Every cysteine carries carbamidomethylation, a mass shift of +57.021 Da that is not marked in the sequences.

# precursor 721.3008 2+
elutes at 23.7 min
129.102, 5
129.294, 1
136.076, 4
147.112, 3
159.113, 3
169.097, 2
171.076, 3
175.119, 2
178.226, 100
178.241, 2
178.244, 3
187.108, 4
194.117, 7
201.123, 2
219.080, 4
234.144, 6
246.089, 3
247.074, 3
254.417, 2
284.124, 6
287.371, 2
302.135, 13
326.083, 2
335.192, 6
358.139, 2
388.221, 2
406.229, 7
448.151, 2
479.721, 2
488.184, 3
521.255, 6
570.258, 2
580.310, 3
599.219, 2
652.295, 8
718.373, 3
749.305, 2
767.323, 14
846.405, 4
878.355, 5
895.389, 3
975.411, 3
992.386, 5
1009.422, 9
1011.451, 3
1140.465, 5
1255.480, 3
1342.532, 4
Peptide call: VSDMNQDMDATSK 0.99
PTMs: none | Calculated mass: 1440.5861 Da | Error: +0.7 ppm | Share of listed intensity explained: 46% | Bonds covered: 12 of 12 | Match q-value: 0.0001 | Observed mass: 1440.587 Da | Residues the ladder does not order: none
What each peak is: 129.102 -> y1-H2O, 147.112 -> y1, 159.113 -> a2, 169.097 -> b2-H2O, 187.108 -> b2, 219.080 -> DM-CO internal, 234.144 -> y2, 246.089 -> MN internal, 247.074 -> DM internal, 284.124 -> b3-H2O, 302.135 -> b3, 335.192 -> y3, 388.221 -> y4-H2O, 406.229 -> y4, 448.151 -> SDMN internal, 521.255 -> y5, 652.295 -> y6, 749.305 -> y7-H2O, 767.323 -> y7, 878.355 -> y8-NH3, 895.389 -> y8, 992.386 -> y9-NH3, 1009.422 -> y9, 1140.465 -> y10, 1255.480 -> y11, 1342.532 -> y12

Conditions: The sample was taken from Arabidopsis thaliana. The study asks whether the Arabidopsis histone chaperone ASF1 works with the HIRA (H3.3) or CAF-1 (H3.1) deposition pathway. Immunoprecipitation-mass spectrometry of tagged ASF1A and ASF1B from inflorescences identified interacting proteins, alongside genetic, chromatin and transcriptomic analyses of asf1 mutants. The sample: strain: Col-0; method: IP-MS, 140 min gradient, Orbitrap. The protein sample was treated with trypsin for digestion. Which fragmentation method? HCD.